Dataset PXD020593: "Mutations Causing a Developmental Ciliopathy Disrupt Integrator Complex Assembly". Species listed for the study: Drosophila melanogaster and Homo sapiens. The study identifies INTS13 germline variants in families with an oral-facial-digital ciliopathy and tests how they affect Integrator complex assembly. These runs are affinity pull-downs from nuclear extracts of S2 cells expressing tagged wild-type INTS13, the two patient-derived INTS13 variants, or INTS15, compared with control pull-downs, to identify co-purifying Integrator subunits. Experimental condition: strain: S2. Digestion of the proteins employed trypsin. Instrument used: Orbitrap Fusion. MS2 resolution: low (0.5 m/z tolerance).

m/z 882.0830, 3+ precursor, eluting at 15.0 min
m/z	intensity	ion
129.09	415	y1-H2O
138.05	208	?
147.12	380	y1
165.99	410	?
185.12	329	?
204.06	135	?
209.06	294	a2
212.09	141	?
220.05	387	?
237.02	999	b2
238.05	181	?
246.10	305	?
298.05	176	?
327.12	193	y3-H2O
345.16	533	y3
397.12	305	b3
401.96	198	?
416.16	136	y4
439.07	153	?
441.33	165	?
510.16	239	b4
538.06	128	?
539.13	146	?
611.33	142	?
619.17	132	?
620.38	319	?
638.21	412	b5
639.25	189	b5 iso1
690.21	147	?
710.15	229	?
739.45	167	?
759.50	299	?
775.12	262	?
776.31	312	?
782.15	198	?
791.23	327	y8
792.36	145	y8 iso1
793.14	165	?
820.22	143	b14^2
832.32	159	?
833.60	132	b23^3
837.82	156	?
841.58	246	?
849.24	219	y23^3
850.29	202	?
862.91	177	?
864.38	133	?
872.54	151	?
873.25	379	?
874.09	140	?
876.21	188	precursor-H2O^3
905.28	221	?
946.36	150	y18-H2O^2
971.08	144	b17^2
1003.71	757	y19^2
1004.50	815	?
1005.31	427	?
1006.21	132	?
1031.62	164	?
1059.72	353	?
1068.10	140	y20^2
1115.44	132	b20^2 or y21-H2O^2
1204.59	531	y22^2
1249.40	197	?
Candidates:
  VHC[Carbamidomethyl]IQPC[Carbamidomethyl]ADSVKDETISSNSAPTK (confidence 99%)
Mods: carbamidomethylation on C3 and carbamidomethylation on C7; Theoretical neutral mass: 2643.2269 Da; Share of listed intensity explained: 43%; Bond coverage: 11 of 23; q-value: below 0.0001; Precursor neutral mass: 2643.227 Da; Order not shown by the fragments: P6-E14, T15-I16, S18-S20, P22-T23